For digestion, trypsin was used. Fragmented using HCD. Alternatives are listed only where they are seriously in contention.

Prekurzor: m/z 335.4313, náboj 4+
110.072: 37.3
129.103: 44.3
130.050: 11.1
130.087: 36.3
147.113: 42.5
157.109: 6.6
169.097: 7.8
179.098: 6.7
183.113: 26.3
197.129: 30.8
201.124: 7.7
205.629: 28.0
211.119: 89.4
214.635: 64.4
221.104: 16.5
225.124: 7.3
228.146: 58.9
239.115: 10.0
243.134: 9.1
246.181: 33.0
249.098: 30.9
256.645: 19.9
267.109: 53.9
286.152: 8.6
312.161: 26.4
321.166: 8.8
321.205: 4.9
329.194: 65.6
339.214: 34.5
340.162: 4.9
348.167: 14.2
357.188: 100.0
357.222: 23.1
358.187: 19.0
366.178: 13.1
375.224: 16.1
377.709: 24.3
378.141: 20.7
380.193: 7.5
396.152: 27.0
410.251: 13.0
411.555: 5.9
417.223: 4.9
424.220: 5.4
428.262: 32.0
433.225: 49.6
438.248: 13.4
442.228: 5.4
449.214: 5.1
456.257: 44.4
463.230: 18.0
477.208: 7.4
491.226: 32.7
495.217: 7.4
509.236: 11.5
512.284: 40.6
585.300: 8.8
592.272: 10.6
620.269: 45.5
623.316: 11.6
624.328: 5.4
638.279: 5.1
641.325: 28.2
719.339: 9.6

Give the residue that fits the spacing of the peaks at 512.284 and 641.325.
The observed gap, 129.041, agrees with the residue mass of glutamate (E), 129.043.

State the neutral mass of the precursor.
With 1.00728 as the proton mass, (m/z − 1.00728) × 4 = 1337.696 Da.

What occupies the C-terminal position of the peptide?
Residue: lysine (K).

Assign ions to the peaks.
ion	m/z
y1 +K	147.113
y2 +V	246.181
y3 +E	375.224
y4 +H	512.284
y4²⁺	256.645
y5 +E	641.325
y5²⁺	321.166
y6²⁺ +L	377.709
y7²⁺ +E	442.228
b2 +AR	228.146
b3 +E	357.188
b3²⁺	179.098
b4 +V	456.257
b5 +E	585.300
y1-H2O	129.103
y1-NH3	130.087
y5-H2O	623.316
y5-H2O²⁺	312.161
y7-H2O²⁺	433.225
b2-NH3	211.119
b3-NH3	340.162
b4-H2O	438.248
a3	329.194
a4	428.262
internal EL-H2O	225.124
internal EH-CO	239.115
internal EL	243.134
internal EH-H2O	249.098
internal EH	267.109
internal RE	286.152
internal HEV-H2O	348.167
internal HEV	366.178
internal EHE-H2O	378.141
internal LEH	380.193
internal EHE	396.152
internal EHEV	495.217
internal ELEH	509.236
immonium H	110.072

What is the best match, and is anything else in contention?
{"AREVELEHEVK": "99%"}

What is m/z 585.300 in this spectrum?
m/z 585.300 is assigned as b5, that is, the first 5 residues (AREVE), charge 1+.

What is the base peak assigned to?
The ion at m/z 357.188 is b3, corresponding to the first 3 residues (ARE), charge 1+.

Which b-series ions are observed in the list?
b2, b3, b4 and b5.

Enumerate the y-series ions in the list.
y1, y2, y3, y4, y5, y6 and y7.